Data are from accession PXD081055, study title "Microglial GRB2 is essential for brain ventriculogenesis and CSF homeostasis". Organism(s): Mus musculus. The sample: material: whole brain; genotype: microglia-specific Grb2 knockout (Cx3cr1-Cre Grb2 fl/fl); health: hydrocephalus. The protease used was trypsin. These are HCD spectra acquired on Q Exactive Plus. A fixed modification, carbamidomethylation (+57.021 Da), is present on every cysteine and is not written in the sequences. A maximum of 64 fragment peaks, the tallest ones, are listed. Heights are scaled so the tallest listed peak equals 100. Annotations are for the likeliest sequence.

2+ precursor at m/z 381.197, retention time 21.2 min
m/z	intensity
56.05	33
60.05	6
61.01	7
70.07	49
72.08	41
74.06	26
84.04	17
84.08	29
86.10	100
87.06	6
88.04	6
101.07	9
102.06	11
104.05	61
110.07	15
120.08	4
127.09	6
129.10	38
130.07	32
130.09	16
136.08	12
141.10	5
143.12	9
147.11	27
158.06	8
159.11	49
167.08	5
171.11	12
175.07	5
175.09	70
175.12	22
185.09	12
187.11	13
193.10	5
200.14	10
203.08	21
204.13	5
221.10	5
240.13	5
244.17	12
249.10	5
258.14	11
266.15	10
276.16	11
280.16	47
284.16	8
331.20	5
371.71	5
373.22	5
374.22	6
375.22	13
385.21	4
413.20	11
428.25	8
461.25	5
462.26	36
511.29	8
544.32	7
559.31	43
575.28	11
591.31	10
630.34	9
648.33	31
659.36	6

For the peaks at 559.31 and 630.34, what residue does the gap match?
They sit 71.03 apart, and that matches alanine (A) (residue mass 71.04).

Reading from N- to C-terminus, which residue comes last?
Residue: lysine (K).

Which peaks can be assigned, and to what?
60.05: immonium S
70.07: immonium P
72.08: immonium V
84.04: immonium E-H2O
84.08: immonium K-NH3
102.06: immonium E
104.05: immonium M
129.10: y1-H2O
130.09: y1-NH3
147.11: y1
175.09: a2
203.08: b2
258.14: y2-H2O
266.15: internal PSV-H2O
276.16: y2
280.16: y5++
284.16: internal PSV
375.22: y3
413.20: internal PSVE
462.26: y4
559.31: y5
630.34: y6

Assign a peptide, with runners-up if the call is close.
MAPSVEK (confidence 99%)

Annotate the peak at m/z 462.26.
The annotation at m/z 462.26 is y4, which stands for the last 4 residues (SVEK), charge 1+.

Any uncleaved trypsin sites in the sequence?
None.

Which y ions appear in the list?
y1, y2, y3, y4, y5 and y6.